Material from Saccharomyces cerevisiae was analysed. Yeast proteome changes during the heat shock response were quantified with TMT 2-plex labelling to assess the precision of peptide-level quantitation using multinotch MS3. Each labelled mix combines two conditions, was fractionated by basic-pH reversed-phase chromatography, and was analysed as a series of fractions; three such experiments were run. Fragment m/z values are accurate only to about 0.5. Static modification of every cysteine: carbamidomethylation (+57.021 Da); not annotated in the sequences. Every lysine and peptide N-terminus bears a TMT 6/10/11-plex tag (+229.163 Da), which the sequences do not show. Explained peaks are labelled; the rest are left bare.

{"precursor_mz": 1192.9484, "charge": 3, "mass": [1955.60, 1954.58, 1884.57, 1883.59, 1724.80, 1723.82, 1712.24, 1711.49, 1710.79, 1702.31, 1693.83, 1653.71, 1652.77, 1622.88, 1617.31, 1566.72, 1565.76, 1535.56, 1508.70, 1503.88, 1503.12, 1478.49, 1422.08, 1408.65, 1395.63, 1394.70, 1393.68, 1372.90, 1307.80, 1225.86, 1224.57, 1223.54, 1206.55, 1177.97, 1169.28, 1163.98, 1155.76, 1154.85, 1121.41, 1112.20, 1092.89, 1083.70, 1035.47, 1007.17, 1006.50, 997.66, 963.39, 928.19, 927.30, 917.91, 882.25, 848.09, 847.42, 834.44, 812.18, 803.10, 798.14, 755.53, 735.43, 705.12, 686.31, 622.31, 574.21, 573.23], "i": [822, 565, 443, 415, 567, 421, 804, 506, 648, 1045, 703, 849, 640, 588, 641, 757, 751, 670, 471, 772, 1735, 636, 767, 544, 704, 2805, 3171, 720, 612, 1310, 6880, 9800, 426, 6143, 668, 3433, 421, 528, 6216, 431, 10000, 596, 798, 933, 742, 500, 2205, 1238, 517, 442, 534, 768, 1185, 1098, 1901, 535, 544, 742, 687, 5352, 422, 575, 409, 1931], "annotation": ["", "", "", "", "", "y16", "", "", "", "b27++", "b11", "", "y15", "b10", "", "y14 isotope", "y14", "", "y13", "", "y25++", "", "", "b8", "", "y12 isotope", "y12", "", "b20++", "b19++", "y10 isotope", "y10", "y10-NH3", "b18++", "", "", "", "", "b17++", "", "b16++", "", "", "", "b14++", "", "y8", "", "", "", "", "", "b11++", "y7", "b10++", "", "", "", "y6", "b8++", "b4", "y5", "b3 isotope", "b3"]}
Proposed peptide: DLDISKYDTIACASGDGIPYEVINGLYR [0.99]
Formula: C153[13C]8H252N36[15N]2O51S
Share of listed intensity explained: 75%
Neutral mass: 3575.823 Da